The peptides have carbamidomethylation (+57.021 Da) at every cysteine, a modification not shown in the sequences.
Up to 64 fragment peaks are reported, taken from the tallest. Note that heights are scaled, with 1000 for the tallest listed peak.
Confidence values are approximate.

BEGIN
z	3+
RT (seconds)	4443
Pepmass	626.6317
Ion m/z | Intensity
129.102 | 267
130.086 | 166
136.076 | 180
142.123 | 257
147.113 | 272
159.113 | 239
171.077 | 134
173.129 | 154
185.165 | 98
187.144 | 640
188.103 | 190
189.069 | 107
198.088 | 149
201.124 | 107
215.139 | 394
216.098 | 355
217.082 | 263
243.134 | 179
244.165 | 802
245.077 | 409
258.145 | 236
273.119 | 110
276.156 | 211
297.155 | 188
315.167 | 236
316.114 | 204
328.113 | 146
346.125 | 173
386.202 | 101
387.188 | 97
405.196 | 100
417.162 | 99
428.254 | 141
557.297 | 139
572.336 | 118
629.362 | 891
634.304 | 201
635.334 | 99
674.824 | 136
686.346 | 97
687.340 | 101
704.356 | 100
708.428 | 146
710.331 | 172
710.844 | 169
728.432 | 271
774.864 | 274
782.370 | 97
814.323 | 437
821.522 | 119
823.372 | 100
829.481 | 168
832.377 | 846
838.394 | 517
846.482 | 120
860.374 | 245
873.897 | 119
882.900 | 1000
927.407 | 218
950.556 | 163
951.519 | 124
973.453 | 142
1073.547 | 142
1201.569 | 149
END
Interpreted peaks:
ion	m/z
y1	147.113
y2	276.156
y3	405.196
y5	634.304
y7	838.394
y10	1201.569
y11(2+)	674.824
y13(2+)	774.864
y14(2+)	832.377
y15(2+)	882.900
b2	215.139
b7	814.323
b8	927.407
y1-18	129.102
y1-17	130.086
y2-18	258.145
y3-18	387.188
y14-18(2+)	823.372
y15-18(2+)	873.897
a2	187.144
internal TD	217.082
internal DE	245.077
internal DEA	316.114
internal TDE-18	328.113
internal TDE	346.125
internal TDEA	417.162
Best match: ITDEAFDILGFTQEEK, carrying a sodium ion in place of a proton (+21.982 Da) at an undetermined site (45%) or LTDEAFDILGFTQEEK and a sodium ion in place of a proton (+21.982 Da), position not fixed by the fragments (45%)

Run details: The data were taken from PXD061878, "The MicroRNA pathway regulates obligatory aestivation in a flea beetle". The sample was sourced from Psylliodes chrysocephalus. Conditions of this sample: material: whole body, adult females (pool of 4). The proteins had been digested by trypsin. Spectra were recorded on Q Exactive using HCD fragmentation.